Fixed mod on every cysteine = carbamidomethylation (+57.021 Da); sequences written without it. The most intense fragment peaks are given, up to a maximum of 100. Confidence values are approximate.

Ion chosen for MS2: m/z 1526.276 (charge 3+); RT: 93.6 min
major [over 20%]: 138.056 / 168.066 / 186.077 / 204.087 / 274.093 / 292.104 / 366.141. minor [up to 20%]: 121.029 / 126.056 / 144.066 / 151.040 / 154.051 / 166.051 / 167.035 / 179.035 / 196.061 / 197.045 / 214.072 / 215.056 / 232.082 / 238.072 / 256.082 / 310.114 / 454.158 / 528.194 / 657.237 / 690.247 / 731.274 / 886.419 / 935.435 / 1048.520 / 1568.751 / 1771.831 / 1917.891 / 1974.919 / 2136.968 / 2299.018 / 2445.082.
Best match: none found

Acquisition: Species sampled: Homo sapiens. Recorded for this sample: strain: A375 melanoma cell line; material: cells; extract: streptavidin enrichment of biotinylated proteins. Digestion enzyme: trypsin. Spectra were recorded on Q Exactive using HCD fragmentation.